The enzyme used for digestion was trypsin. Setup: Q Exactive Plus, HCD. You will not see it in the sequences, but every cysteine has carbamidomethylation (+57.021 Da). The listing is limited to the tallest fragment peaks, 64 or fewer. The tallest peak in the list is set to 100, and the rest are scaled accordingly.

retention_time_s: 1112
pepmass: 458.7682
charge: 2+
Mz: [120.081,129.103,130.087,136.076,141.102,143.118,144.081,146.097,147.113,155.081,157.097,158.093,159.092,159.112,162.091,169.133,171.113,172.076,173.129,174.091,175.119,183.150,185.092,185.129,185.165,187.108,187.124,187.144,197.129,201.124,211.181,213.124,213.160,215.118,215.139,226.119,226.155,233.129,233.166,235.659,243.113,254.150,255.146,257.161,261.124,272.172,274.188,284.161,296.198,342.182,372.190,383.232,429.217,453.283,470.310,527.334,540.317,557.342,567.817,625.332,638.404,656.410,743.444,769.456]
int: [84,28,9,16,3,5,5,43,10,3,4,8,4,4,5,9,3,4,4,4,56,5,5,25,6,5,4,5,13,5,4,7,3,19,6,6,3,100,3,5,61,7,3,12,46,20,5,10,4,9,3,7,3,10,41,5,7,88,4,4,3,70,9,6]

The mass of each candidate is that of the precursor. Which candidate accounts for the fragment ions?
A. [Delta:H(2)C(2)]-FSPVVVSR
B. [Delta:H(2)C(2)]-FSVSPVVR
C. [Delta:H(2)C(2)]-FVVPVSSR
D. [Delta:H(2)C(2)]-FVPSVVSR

[Delta:H(2)C(2)]-FSVSPVVR (B).

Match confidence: high
Assigned peaks: [(120.081, "imm. F"), (146.097, "a1"), (157.097, "internal-SP-CO"), (158.093, "y1-NH3"), (159.112, "internal-SV-CO"), (169.133, "internal-PV-CO"), (174.091, "b1"), (175.119, "y1"), (185.092, "internal-SP"), (187.108, "internal-SV"), (197.129, "internal-PV"), (233.129, "a2"), (235.659, "y4 2+"), (243.113, "b2-H2O"), (257.161, "y2-NH3"), (261.124, "b2"), (274.188, "y2"), (284.161, "internal-VSP"), (296.198, "internal-PVV"), (342.182, "b3-H2O"), (383.232, "internal-VSPV"), (429.217, "b4-H2O"), (453.283, "y4-NH3"), (470.310, "y4"), (540.317, "y5-NH3"), (557.342, "y5"), (625.332, "b6-H2O"), (638.404, "y6-H2O"), (656.410, "y6"), (743.444, "y7")]